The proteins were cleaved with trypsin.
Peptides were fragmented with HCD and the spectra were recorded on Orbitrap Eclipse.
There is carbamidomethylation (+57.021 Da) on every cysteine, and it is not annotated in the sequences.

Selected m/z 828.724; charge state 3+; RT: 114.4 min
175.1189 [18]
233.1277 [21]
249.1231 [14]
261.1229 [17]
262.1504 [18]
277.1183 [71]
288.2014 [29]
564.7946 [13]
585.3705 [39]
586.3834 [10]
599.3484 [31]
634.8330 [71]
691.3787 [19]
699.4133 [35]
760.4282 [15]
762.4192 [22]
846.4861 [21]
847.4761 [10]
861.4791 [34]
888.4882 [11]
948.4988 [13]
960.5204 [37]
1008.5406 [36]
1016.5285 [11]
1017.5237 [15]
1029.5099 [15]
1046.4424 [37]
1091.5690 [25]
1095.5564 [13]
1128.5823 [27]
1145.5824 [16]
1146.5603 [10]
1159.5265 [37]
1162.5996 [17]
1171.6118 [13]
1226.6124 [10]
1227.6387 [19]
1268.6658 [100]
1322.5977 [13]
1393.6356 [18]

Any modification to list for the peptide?
No modification to report.

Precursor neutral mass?
2483.150 Da; that is (m/z − 1.00728) times 3.

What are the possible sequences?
{"KGWEVDESDLYAMNFNPIISR": "90%"}

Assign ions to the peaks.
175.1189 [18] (y1)
233.1277 [21] (n/a)
249.1231 [14] (n/a)
261.1229 [17] (n/a)
262.1504 [18] (y2)
277.1183 [71] (n/a)
288.2014 [29] (n/a)
564.7946 [13] (n/a)
585.3705 [39] (y5)
586.3834 [10] (n/a)
599.3484 [31] (n/a)
634.8330 [71] (n/a)
691.3787 [19] (n/a)
699.4133 [35] (y6)
760.4282 [15] (n/a)
762.4192 [22] (n/a)
846.4861 [21] (y7)
847.4761 [10] (n/a)
861.4791 [34] (n/a)
888.4882 [11] (n/a)
948.4988 [13] (n/a)
960.5204 [37] (y8)
1008.5406 [36] (n/a)
1016.5285 [11] (n/a)
1017.5237 [15] (n/a)
1029.5099 [15] (n/a)
1046.4424 [37] (b9)
1091.5690 [25] (y9)
1095.5564 [13] (n/a)
1128.5823 [27] (n/a)
1145.5824 [16] (y10-NH3)
1146.5603 [10] (n/a)
1159.5265 [37] (b10)
1162.5996 [17] (y10)
1171.6118 [13] (n/a)
1226.6124 [10] (n/a)
1227.6387 [19] (n/a)
1268.6658 [100] (n/a)
1322.5977 [13] (b11)
1393.6356 [18] (b12)
Probable co-eluting peptide: FEIPYFTTSGIQVR (2+), giving b2 277.1183, y7 760.4282, y8 861.4791, y9 1008.5406, y10 1171.6118, y11 1268.6658